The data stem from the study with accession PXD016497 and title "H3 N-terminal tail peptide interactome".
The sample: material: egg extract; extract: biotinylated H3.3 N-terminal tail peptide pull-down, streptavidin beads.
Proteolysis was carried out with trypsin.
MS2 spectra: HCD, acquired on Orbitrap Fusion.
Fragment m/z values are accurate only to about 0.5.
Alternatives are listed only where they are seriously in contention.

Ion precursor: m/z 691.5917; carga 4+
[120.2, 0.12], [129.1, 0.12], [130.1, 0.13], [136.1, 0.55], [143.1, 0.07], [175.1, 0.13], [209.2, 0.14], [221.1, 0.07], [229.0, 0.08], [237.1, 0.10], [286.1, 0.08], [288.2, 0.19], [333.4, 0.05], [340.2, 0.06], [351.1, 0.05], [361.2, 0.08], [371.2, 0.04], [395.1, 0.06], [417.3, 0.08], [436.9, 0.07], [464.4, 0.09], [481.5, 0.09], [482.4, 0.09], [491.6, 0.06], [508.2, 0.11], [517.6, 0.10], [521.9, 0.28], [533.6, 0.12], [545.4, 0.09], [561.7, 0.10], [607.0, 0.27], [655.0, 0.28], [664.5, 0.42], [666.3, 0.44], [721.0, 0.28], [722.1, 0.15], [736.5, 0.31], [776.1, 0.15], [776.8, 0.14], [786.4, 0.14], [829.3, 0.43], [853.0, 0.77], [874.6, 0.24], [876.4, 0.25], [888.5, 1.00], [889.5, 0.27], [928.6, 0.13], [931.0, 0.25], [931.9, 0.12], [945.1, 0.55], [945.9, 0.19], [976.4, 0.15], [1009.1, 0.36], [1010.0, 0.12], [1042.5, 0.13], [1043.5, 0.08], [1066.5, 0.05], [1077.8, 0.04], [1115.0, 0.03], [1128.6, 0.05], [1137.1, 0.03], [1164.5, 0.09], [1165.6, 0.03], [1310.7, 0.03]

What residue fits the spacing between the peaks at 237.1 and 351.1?
Gap of 114.0 observed, consistent with residue mass 114.0 for asparagine (N).

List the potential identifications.
* HVNIDHLHVGWYQSTFYGTFVSR (0.99)

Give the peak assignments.
ion	m/z
y1	175.1
y3	361.2
y4	508.2
y6	666.3
y8	976.4
y10	1164.5
b2	237.1
b3	351.1
b4	464.4
b10²⁺	561.7
b11²⁺	655.0
b11³⁺	436.9
b12²⁺	736.5
b18²⁺	1077.8
b19²⁺	1128.6
a2	209.2
y7 or b7	829.3
immonium F	120.2
immonium Y	136.1
y10 isotope	1165.6

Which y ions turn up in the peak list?
y1, y3, y4, y6, y8 and y10.